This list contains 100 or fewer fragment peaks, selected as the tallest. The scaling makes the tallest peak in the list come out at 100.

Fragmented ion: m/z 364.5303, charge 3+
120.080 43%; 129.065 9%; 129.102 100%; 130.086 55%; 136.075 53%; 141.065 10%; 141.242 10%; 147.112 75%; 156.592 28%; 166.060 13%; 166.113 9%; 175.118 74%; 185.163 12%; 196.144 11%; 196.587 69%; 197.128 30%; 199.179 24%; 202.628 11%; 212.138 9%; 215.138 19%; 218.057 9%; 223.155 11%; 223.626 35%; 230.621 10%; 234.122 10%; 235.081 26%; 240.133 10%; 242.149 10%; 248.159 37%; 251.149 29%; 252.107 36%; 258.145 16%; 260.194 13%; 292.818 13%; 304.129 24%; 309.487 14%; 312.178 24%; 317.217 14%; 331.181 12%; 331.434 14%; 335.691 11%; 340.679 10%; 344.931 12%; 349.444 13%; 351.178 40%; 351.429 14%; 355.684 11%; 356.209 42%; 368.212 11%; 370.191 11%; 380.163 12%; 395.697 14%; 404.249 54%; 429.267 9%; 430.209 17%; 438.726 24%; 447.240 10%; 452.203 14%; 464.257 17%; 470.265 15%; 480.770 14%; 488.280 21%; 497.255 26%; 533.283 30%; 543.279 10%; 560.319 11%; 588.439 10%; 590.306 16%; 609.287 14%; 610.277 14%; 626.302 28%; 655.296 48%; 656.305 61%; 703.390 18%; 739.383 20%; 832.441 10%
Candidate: MKELGESGLK
Estimated confidence: almost certain, 99%
Elemental formula: C46H82N12O16S
Precursor error: -0.2 ppm
Explained intensity: 24%
Protein match: Polyadenylate-binding protein (pab-2, Q19579)
Position in protein: 227-236
Precursor neutral mass: 1090.569 Da
Annotation: 129.102 [y1-H2O]; 147.112 [y1]; 130.086 [y1-NH3]; 404.249 [y4]; 533.283 [y5]; 703.390 [y7]; 258.145 [y5-H2O^2+]; 590.306 [y6]; 317.217 [y3]; 480.770 [y9^2+]; 260.194 [y2]; 202.628 [y4^2+]; 832.441 [y8]

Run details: Species: Caenorhabditis elegans. Recorded for this sample: material: embryos; treatment: heat stress (26 °C); extract: GFP-Trap immunoprecipitation. enzyme=trypsin. Run on Orbitrap Exploris 480, fragmented with HCD.